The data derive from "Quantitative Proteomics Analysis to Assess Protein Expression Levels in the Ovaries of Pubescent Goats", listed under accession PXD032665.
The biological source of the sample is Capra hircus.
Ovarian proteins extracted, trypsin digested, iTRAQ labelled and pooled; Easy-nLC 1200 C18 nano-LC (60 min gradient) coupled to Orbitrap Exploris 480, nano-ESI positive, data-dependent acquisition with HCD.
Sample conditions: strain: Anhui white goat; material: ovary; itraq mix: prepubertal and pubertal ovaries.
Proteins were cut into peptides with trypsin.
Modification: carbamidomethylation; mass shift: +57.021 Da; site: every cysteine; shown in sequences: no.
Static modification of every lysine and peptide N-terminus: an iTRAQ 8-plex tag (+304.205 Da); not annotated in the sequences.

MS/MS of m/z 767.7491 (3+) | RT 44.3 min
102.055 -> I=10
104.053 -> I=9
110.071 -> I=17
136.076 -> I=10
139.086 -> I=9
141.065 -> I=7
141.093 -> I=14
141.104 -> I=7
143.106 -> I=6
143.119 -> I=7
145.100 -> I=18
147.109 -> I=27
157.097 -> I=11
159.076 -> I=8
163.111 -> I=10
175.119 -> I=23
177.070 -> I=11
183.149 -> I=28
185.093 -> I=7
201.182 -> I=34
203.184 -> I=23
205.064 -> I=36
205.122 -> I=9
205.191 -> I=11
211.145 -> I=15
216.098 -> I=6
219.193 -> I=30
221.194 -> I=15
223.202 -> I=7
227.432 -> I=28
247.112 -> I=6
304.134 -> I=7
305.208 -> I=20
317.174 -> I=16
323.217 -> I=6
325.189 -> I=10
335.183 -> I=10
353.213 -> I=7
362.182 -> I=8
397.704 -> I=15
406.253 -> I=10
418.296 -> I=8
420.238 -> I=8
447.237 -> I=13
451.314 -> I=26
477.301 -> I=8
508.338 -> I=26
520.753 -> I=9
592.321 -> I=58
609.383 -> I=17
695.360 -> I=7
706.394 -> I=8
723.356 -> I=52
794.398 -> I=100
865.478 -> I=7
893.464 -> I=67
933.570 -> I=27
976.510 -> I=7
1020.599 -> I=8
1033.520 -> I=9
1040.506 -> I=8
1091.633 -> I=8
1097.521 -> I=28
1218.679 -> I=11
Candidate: TADMAVM[Oxidation]GLASPLNTGK (99%)
Theoretical neutral mass: 2300.2330 Da; Error: -3.3 ppm; Matched intensity: 57%; Cleavages seen: 14 of 16; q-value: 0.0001; Residues whose order the peaks leave open: P12-N14
Peak labels: immonium M at 104.053; internal AS-H2O at 141.065; internal SP-CO at 157.097; internal AS at 159.076; internal M[Oxidation]G-CO at 177.070; internal PL-CO at 183.149; internal SP at 185.093; internal M[Oxidation]G at 205.064; internal PL at 211.145; internal NT at 216.098; internal VM[Oxidation] at 247.112; internal VM[Oxidation]G at 304.134; y4-H2O++ at 353.213; b1 at 406.253; y1 at 451.314; b2 at 477.301; y2 at 508.338; b3 at 592.321; y3 at 609.383; y4-NH3 at 706.394; b4 at 723.356; b5 at 794.398; b6 at 893.464; y6 at 933.570; y7 at 1020.599; b8-CH4SO at 1033.520; b7 at 1040.506; y8 at 1091.633; b8 at 1097.521